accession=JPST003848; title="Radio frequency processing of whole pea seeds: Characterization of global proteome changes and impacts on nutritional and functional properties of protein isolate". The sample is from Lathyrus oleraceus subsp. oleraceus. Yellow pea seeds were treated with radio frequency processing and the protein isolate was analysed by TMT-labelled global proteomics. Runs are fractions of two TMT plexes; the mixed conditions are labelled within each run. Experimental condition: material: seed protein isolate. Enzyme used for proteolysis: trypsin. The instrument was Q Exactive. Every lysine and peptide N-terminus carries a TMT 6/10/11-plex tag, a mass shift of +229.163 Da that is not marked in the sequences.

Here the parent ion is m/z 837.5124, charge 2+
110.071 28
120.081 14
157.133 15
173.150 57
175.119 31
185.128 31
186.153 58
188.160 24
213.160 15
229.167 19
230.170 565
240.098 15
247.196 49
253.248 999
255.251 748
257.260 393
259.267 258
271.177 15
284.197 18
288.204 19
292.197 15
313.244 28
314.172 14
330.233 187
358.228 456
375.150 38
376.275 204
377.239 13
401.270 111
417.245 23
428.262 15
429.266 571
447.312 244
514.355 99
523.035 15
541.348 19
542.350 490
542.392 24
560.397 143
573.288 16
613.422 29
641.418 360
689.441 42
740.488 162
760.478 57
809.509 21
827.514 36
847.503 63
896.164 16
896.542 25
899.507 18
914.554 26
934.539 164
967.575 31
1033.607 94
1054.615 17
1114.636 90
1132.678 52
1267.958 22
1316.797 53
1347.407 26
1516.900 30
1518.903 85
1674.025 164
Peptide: QAIVVSSAEIAK - 99%
Theoretical neutral mass: 1673.0129 Da | Explained intensity: 60% | Bonds covered: 11 of 11 | Neutral mass: 1673.010 Da | Order taken from the database: none
Annotated peaks:
AI-CO internal 157.133
AI internal 185.128
IV internal 213.160
intact tag 230.170
AIV internal 284.197
AEI internal 314.172
a1+ 330.233
b1+ 358.228
SSAE internal 375.150
y1+ 376.275
a2+ 401.270
b2+ 429.266
y2+ 447.312
a3+ 514.355
b3+ 542.350
y3+ 560.397
a4+ 613.422
b4+ 641.418
y4+ 689.441
b5+ 740.488
y5+ 760.478
b6-H2O+ 809.509
b6+ 827.514
y6+ 847.503
b7-H2O+ 896.542
b7+ 914.554
y7+ 934.539
b8-H2O+ 967.575
y8+ 1033.607
b9+ 1114.636
y9+ 1132.678
y11+ 1316.797
precursor+ 1674.025